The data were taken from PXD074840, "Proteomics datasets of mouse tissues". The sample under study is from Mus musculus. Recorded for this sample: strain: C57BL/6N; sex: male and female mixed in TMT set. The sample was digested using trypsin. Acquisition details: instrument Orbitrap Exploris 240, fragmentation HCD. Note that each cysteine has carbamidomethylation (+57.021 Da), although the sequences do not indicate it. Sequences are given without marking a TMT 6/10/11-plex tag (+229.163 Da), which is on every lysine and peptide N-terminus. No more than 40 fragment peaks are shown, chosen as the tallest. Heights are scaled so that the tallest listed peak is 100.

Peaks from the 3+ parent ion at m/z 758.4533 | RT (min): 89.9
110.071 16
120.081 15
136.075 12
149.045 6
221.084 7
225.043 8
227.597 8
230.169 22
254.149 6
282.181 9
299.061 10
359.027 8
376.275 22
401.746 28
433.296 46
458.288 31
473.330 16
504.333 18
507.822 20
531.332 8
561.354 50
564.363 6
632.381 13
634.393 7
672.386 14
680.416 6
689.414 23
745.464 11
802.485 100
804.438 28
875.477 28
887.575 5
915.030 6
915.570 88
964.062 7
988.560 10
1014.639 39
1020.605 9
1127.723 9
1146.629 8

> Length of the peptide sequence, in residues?
It contains 19 residues.

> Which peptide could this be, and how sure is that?
SLTTLGLVISALADQGAGK (high)

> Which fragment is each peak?
  230.169 tag ion
  376.275 y1
  433.296 y2
  504.333 y3
  531.332 b3
  561.354 y4
  632.381 b4
  672.386 y5-17
  689.414 y5
  745.464 b5
  802.485 b6
  804.438 y6
  875.477 y7
  887.575 a7
  915.570 b7
  988.560 y8
  1014.639 b8
  1127.723 b9
  1146.629 y10